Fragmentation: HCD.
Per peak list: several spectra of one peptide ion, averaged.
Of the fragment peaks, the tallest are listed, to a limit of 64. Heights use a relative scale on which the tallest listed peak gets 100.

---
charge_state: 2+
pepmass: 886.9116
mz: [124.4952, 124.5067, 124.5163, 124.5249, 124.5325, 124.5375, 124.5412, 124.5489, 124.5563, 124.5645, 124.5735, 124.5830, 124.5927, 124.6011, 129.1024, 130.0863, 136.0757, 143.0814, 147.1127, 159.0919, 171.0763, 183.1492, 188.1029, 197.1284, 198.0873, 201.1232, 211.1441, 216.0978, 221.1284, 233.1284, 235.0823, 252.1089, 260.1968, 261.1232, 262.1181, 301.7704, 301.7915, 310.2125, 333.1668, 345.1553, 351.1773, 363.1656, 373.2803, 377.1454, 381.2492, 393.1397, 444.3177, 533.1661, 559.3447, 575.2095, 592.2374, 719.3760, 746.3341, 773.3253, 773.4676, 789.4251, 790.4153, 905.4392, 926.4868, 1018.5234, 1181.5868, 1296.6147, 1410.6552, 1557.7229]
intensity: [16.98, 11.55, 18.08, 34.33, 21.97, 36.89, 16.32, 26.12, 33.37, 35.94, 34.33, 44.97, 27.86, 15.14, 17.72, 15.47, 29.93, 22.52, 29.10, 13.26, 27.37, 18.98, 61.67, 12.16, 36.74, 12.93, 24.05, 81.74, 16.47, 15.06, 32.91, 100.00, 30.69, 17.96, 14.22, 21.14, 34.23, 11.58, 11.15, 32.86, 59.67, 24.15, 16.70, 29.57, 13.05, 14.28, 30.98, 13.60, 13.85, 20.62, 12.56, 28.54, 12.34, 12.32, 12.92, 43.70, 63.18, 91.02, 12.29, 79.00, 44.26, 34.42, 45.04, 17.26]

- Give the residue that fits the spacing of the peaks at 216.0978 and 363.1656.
  The two peaks differ by 147.0678; this matches phenylalanine (F), residue mass 147.0684.

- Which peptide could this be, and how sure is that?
  #1 NTFNDYLDAC(cam)DALLK - confident, 99%

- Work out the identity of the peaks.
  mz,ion
147.1127,y1
260.1968,y2
373.2803,y3
444.3177,y4
559.3447,y5
719.3760,y6
790.4153,y7
905.4392,y8
1018.5234,y9
1181.5868,y10
1296.6147,y11
1410.6552,y12
1557.7229,y13
216.0978,b2
363.1656,b3
592.2374,b5
129.1024,y1-H2O
130.0863,y1-NH3
198.0873,b2-H2O
345.1553,b3-H2O
575.2095,b5-NH3
188.1029,a2
262.1181,internal FN
377.1454,internal FND
393.1397,internal NDY
136.0757,immonium Y

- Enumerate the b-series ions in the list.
  b2, b3 and b5.

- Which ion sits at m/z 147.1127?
  m/z: 147.1127 | Ion: y1 | Description: the last residue (K), charge 1+

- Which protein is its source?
  Protease 2 (ptrB, P24555), residues 503 to 517.